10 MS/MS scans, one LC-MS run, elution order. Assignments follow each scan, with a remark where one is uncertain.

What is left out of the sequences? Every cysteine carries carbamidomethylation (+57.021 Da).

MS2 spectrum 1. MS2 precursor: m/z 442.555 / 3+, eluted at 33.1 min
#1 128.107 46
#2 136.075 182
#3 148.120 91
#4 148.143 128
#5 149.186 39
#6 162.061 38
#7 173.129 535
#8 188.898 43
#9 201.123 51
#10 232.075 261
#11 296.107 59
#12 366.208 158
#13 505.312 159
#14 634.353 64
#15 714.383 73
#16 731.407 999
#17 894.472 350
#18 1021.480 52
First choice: TVACYPEKTTR (99%)
Monoisotopic mass: 1324.6445 Da
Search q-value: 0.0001
Protein's organism: Homo sapiens
Observed mass: 1324.643 Da
Peak annotations: y4 at 505.312 | y5 at 634.353 | y6 at 731.407 | y6^2 at 366.208 | y7 at 894.472 | b2 at 201.123 | y6-NH3 at 714.383 | a2 at 173.129 | internal AC at 232.075 | imm. Y at 136.075

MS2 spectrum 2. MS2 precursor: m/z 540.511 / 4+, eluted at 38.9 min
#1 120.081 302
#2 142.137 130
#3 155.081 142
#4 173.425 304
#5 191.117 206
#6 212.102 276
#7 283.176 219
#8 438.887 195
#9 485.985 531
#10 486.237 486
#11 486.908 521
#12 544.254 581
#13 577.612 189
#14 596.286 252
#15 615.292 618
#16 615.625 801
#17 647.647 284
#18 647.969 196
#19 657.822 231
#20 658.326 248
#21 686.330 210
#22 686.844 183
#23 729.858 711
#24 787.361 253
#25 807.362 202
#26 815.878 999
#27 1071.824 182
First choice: FAPGGVGDSGPGEEQRESRAR (90%)
Monoisotopic mass: 2158.0152 Da
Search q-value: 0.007
Protein's organism: Homo sapiens
Observed mass: 2158.015 Da
Peak annotations: y11^2 at 657.822 | y11^3 at 438.887 | y12^2 at 686.330 | y13^2 at 729.858 | y13^3 at 486.908 | y14^2 at 787.361 | y15^2 at 815.878 | y15^3 at 544.254 | y17^3 at 596.286 | y18^3 at 615.292 | y19^3 at 647.647 | y19^4 at 485.985 | y15-NH3^2 at 807.362 | a2 at 191.117 | internal PG at 155.081 | internal PGG at 212.102 | imm. F at 120.081 | y19^4 M+1 at 486.237 | y18^3 M+1 at 615.625 | y11^2 M+1 at 658.326

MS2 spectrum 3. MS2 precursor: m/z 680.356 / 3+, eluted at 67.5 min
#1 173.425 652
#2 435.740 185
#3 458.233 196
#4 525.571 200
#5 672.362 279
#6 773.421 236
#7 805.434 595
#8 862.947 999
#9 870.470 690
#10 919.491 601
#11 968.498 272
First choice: NSLDASRPAGLSPTLTPGER (90%)
Monoisotopic mass: 2038.0443 Da
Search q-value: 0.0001
Protein's organism: Homo sapiens
Observed mass: 2038.046 Da
Peak annotations: y4 at 458.233 | y6 at 672.362 | y7 at 773.421 | y8 at 870.470 | y8^2 at 435.740 | y16^2 at 805.434 | y17^2 at 862.947 | y18^2 at 919.491

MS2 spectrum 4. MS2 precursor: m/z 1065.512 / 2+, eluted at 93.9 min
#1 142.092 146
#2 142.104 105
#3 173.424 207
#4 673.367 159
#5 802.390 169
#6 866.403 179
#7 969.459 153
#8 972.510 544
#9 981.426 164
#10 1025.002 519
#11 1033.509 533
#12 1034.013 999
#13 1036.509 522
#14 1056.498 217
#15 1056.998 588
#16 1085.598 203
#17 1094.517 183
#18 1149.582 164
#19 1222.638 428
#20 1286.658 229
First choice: EGAESLEQHLGLEALM[Oxidation]SSGR (60%); none of these (40%)
Observed mass: 2129.009 Da
Peak annotations: y8 at 866.403 | y10 at 1036.509 | y11 at 1149.582 | y12 at 1286.658 | b9 at 981.426 | b10 at 1094.517 | y7-CH4SO at 673.367 | y10-CH4SO at 972.510 | y11-CH4SO at 1085.598 | b19-H2O^2 at 969.459 | parent-CH4SO^2 at 1033.509 | parent-H2O^2 at 1056.498 | parent-NH3^2 at 1056.998 | parent-CH4SO^2 M+1 at 1034.013

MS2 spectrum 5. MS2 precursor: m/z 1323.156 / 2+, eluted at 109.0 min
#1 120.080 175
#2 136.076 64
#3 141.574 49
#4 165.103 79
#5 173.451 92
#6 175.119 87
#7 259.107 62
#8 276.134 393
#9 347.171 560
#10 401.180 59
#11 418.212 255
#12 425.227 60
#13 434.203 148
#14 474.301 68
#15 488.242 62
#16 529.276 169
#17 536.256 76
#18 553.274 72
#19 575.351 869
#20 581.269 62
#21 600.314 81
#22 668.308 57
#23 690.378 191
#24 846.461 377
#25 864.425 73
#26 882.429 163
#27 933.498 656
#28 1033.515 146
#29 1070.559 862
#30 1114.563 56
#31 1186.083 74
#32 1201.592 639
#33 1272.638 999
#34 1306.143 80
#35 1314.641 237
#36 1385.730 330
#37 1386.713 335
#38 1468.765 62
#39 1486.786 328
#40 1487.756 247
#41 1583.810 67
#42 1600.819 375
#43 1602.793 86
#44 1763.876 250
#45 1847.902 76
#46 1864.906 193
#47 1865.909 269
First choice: FQAAYSLTYNTIAMHSGVDTSVLR (99%)
Monoisotopic mass: 2644.2955 Da
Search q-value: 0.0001
Protein's organism: Homo sapiens
Observed mass: 2644.297 Da
Peak annotations: y1 at 175.119 | y4 at 474.301 | y5 at 575.351 | y6 at 690.378 | y8 at 846.461 | y9 at 933.498 | y10 at 1070.559 | y11 at 1201.592 | y12 at 1272.638 | y13 at 1385.730 | y14 at 1486.786 | y15 at 1600.819 | y16 at 1763.876 | y17 at 1864.906 | y20^2 at 1114.563 | b2 at 276.134 | b3 at 347.171 | b4 at 418.212 | b5 at 581.269 | b6 at 668.308 | b8 at 882.429 | y14-H2O at 1468.765 | y15-NH3 at 1583.810 | y17-NH3 at 1847.902 | b2-NH3 at 259.107 | b4-NH3 at 401.180 | b8-H2O at 864.425 | a5 at 553.274 | parent-NH3^2 at 1314.641 | internal QAAY at 434.203 | imm. F at 120.080 | imm. Y at 136.076 | y17 M+1 at 1865.909

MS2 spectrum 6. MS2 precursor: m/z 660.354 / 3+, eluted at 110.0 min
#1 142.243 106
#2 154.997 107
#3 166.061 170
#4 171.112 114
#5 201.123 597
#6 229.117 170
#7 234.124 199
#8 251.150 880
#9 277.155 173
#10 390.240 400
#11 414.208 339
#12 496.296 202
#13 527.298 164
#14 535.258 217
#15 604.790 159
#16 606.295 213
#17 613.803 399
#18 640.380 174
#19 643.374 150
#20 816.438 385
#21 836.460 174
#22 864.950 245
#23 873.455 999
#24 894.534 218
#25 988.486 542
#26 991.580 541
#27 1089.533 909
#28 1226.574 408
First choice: LHYLLLHTDGPLASSWR (99%)
Monoisotopic mass: 1978.0425 Da
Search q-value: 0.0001
Protein's organism: Homo sapiens
Observed mass: 1978.040 Da
Peak annotations: y4 at 535.258 | y5 at 606.295 | y7 at 816.438 | y8 at 873.455 | y9 at 988.486 | y10 at 1089.533 | y11 at 1226.574 | y11^2 at 613.803 | y15^2 at 864.950 | b2 at 251.150 | b3 at 414.208 | b4 at 527.298 | b5 at 640.380 | b8 at 991.580 | b8^2 at 496.296 | y11-H2O^2 at 604.790 | internal YL at 277.155 | internal YLL at 390.240

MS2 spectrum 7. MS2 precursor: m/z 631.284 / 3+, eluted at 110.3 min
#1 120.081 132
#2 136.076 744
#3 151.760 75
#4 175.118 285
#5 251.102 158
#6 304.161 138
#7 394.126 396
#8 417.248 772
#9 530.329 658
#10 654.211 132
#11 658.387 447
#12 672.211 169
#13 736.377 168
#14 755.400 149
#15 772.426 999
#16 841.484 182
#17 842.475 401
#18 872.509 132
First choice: YDDYDYGEVNQLLER (99%)
Monoisotopic mass: 1890.8272 Da
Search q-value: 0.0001
Observed mass: 1890.830 Da
Peak annotations: y1 at 175.118 | y2 at 304.161 | y3 at 417.248 | y4 at 530.329 | y5 at 658.387 | y6 at 772.426 | b3 at 394.126 | b5 at 672.211 | y6-NH3 at 755.400 | b5-H2O at 654.211 | a2 at 251.102 | imm. Y at 136.076

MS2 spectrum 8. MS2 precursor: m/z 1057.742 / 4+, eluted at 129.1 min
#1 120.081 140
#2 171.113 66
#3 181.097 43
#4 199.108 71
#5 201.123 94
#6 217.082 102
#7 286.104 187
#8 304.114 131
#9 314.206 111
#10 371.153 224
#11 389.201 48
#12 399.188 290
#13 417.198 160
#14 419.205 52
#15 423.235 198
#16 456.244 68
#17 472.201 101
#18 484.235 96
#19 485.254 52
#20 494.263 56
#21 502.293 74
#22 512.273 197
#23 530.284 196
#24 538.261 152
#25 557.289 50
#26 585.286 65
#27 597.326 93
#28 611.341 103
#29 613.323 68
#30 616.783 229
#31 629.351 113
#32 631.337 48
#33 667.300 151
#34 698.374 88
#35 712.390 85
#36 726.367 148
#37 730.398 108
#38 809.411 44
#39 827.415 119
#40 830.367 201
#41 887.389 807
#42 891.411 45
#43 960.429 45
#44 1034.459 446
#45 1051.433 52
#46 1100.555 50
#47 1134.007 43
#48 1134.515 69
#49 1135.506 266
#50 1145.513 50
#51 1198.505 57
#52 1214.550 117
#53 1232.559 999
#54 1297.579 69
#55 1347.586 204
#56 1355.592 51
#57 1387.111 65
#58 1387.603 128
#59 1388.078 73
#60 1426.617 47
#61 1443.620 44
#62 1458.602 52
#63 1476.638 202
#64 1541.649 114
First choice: SESLLVTPSADILEPSPHPDM[Oxidation]LCFVEDPTFGYEDFTR (98%)
Monoisotopic mass: 4226.9340 Da
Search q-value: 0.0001
Protein's organism: Homo sapiens
Observed mass: 4226.939 Da
Peak annotations: y3 at 423.235 | y4 at 538.261 | y5 at 667.300 | y6 at 830.367 | y7 at 887.389 | y8 at 1034.459 | y9 at 1135.506 | y10 at 1232.559 | y10^2 at 616.783 | y11 at 1347.586 | y12 at 1476.638 | y23^2 at 1387.111 | y29^3 at 1134.515 | b2 at 217.082 | b3 at 304.114 | b4 at 417.198 | b5 at 530.284 | b6 at 629.351 | b7 at 730.398 | b11 at 1100.555 | y10-H2O at 1214.550 | b3-H2O at 286.104 | b4-H2O at 399.188 | b5-H2O at 512.273 | b6-H2O at 611.341 | b7-H2O at 712.390 | a4 at 389.201 | internal TP-CO at 171.113 | internal TP-H2O at 181.097 | internal TP at 199.108 | internal SL at 201.123 | internal SLL at 314.206 | internal PSPH at 419.205 | internal PSADIL at 597.326 | imm. F at 120.081 | y23^2 M+1 at 1387.603

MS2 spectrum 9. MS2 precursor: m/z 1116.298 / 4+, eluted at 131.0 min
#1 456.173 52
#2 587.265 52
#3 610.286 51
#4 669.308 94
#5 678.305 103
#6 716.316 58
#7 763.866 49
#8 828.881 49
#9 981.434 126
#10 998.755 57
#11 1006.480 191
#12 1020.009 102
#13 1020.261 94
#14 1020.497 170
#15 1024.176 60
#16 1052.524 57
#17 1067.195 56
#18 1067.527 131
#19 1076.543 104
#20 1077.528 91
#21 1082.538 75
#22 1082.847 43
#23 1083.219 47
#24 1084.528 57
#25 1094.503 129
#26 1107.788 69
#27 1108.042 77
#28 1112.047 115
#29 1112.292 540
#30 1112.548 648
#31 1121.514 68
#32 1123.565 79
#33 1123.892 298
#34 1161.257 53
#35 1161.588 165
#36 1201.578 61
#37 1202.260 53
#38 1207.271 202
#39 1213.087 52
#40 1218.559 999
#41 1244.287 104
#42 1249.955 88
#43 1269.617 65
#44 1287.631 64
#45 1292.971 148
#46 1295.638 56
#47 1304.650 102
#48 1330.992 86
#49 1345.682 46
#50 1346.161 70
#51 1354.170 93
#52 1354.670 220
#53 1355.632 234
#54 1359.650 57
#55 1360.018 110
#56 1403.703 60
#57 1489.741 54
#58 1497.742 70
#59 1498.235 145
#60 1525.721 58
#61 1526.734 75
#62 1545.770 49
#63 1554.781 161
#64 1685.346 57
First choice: EGAESLEQHLGLEALMSSGRVDNLAVVMGLHPDYFTSFWR (90%)
Monoisotopic mass: 4461.1522 Da
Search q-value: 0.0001
Protein's organism: Homo sapiens
Observed mass: 4461.163 Da
Peak annotations: y7 at 1006.480 | y8 at 1121.514 | y9 at 1218.559 | y10 at 1355.632 | y10^2 at 678.305 | y12 at 1525.721 | y13^2 at 828.881 | y17^2 at 1020.009 | y30^3 at 1123.565 | y31^3 at 1161.257 | b6 at 587.265 | b7 at 716.316 | b9 at 981.434 | b10 at 1094.503 | b25^2 at 1304.650 | b26^2 at 1354.170 | b27^2 at 1403.703 | b29^2 at 1497.742 | b34^3 at 1207.271 | y10-H2O^2 at 669.308 | y27-NH3^2 at 1526.734 | b5-H2O at 456.173 | b25-H2O^2 at 1295.638 | b26-NH3^2 at 1345.682 | b30-NH3^2 at 1545.770 | parent-NH3^4 at 1112.047 | parent-NH3^4 M+1 at 1112.292 | parent-NH3^4 M+2 at 1112.548 | y30^3 M+1 at 1123.892 | y31^3 M+1 at 1161.588 | b26^2 M+1 at 1354.670 | b29^2 M+1 at 1498.235

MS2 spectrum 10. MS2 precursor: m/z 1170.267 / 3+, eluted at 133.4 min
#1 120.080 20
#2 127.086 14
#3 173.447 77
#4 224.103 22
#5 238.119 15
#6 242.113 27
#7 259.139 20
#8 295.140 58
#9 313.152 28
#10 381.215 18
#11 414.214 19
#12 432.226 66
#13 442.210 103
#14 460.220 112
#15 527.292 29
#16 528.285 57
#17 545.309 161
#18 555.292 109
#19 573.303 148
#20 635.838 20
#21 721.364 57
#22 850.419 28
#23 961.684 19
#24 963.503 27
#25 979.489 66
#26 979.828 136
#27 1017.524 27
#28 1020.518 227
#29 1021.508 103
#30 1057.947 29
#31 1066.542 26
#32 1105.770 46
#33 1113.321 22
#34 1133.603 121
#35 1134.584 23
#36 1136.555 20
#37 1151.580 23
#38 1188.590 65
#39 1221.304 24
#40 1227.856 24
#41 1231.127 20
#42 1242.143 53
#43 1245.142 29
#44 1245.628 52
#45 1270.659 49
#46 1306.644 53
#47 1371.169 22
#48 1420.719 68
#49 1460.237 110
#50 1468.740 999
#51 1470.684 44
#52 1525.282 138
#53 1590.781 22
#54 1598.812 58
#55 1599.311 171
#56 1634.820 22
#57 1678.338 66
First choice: GPSAFIPVEEVLREGAESLEQHLGLEALMSSGR (90%)
Monoisotopic mass: 3507.7668 Da
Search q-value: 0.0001
Protein's organism: Homo sapiens
Observed mass: 3507.779 Da
Peak annotations: y7 at 721.364 | y8 at 850.419 | y9 at 963.503 | y10 at 1020.518 | y11 at 1133.603 | y12 at 1270.659 | y12^2 at 635.838 | y27^2 at 1468.740 | y28^2 at 1525.282 | y29^2 at 1598.812 | b3 at 242.113 | b4 at 313.152 | b5 at 460.220 | b6 at 573.303 | b22^2 at 1188.590 | b23^2 at 1245.142 | y27-NH3^2 at 1460.237 | b3-H2O at 224.103 | b4-H2O at 295.140 | b5-H2O at 442.210 | b6-H2O at 555.292 | a2 at 127.086 | a5 at 432.226 | a6 at 545.309 | internal REGA at 414.214 | imm. F at 120.080 | y29^2 M+1 at 1599.311

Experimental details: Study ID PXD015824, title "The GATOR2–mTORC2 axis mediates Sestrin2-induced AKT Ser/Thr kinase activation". Biological source: Homo sapiens. HepG2 lysates (CHAPS buffer) Flag-bead pull-down, on-bead reduction, alkylation, trypsin digestion, C18 desalting; nano-LC on 50 cm PepMap C18, 180 min gradient; Orbitrap Fusion, data-dependent CID MS/MS, top speed. Sample conditions: strain: HepG2; material: cell lysate; extract: anti-Flag pull-down; time: 24 h after adenovirus. Proteins were digested with trypsin. Fragment spectra were generated by HCD and measured on Orbitrap Fusion.